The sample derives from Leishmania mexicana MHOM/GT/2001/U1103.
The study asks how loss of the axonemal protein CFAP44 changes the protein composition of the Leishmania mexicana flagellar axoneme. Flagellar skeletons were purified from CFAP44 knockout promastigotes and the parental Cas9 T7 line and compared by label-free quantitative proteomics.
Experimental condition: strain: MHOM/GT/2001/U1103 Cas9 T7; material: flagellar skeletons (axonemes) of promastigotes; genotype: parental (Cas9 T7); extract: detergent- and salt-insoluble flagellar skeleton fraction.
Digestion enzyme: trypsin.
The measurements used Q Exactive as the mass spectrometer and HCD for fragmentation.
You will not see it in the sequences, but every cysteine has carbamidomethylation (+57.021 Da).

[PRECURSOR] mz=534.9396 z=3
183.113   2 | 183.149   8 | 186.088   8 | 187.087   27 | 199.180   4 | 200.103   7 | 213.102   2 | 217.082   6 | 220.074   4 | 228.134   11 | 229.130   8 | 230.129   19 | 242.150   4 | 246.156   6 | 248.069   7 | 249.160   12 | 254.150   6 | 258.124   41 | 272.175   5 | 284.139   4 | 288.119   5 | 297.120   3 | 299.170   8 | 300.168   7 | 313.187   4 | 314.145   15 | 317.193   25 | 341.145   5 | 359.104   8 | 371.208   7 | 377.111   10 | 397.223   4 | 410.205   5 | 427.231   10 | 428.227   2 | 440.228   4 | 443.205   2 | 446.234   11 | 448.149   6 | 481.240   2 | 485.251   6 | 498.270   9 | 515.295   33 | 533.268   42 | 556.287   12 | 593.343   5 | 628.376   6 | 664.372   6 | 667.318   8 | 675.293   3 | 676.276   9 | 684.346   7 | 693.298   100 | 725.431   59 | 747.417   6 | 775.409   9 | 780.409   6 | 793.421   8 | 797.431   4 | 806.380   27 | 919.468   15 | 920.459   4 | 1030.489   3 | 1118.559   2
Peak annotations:
y(2)	246.156
y(3)	317.193
y(4)	446.234
y(5)	533.268
y(6)	693.298
y(7)	806.380
y(8)	919.468
y(10)	1118.559
b(2)	258.124
b(3)	371.208
b(4)	485.251
b(5)	556.287
b(6)	684.346
b(7)	797.431
y(2)-NH3	229.130
y(3)-NH3	300.168
y(4)-H2O	428.227
y(6)-H2O	675.293
y(6)-NH3	676.276
y(9)-NH3	1030.489
b(6)-NH3	667.318
b(7)-NH3	780.409
a(2)	230.129
internal-NA	186.088
internal-AQ	200.103
internal-SE	217.082
internal-CS-CO	220.074
internal-IN	228.134
internal-QL	242.150
internal-CS	248.069
internal-SEA	288.119
internal-INA	299.170
internal-AQL	313.187
internal-NAQ	314.145
internal-CSE-H2O	359.104
internal-CSE	377.111
internal-INAQ	427.231
internal-CSEA	448.149
Top hit: AWINAQLICSEAAR
Confidence: 99%
Formula: C69H111N21O21S; Share of listed intensity explained: 67%; Bonds covered: 11 of 13; Observed mass: 1601.797 Da; Stretches of unproven order: A1-W2, A13-R14